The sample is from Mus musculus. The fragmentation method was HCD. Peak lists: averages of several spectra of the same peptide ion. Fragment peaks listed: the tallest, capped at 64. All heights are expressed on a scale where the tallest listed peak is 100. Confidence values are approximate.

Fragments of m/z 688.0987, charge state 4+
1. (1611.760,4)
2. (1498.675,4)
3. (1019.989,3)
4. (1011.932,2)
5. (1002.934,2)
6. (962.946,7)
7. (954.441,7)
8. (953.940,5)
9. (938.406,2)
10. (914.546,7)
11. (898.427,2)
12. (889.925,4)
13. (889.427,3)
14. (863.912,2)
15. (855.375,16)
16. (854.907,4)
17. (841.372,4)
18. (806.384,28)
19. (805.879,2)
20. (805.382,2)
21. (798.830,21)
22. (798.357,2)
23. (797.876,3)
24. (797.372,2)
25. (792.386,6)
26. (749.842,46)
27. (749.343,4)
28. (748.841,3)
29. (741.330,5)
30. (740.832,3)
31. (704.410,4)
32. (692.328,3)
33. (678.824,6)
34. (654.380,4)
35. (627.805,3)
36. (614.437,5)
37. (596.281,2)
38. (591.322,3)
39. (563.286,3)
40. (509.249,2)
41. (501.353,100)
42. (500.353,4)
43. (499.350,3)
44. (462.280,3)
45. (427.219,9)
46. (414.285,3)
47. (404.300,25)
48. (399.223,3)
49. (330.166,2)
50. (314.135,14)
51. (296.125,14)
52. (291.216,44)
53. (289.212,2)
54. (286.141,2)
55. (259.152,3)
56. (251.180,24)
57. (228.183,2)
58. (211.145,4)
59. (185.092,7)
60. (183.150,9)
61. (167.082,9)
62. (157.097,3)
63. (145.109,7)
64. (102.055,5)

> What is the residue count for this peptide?
20 residues in total.

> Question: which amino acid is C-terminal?
Lysine [K].

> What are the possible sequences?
{"(itraq4)-NSYSGMK(itraq4)S(ph)EEDIPSELIPLK(itraq4)": 0.90, "(itraq4)-NSYS(ph)GMK(itraq4)SEEDIPSELIPLK(itraq4)": 0.05}
The peaks do not settle the modification site.

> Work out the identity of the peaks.
mz,ion
102.055,immonium E
145.109,tag ion
157.097,internal PS-CO
167.082,internal PS-H2O
183.150,internal IP-CO
185.092,internal PS
211.145,internal IP
251.180,y3²⁺
259.152,b1
291.216,y1
296.125,internal PSE-H2O
314.135,internal PSE
330.166,internal SEL
404.300,y2
427.219,internal IPSE
501.353,y3
509.249,b3
563.286,b8-H3PO4²⁺
596.281,b4
614.437,y4
627.805,b9-H3PO4²⁺
692.328,b10-H3PO4²⁺
749.842,b11-H3PO4²⁺
798.830,b11²⁺
806.384,b12-H3PO4²⁺
854.907,b13-H3PO4²⁺
855.375,b12²⁺
898.427,b14-H3PO4²⁺
938.406,b14-H2O²⁺
962.946,b15-H3PO4²⁺
1002.934,b15-H2O²⁺
1011.932,b15²⁺
1498.675,b11-H3PO4
1611.760,b12-H3PO4

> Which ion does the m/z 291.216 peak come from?
m/z 291.216 is labelled y1, which refers to the last residue (K), charge 1+.

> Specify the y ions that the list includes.
y1, y2, y3 and y4.

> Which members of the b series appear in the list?
b1, b3, b4, b11, b12 and b15.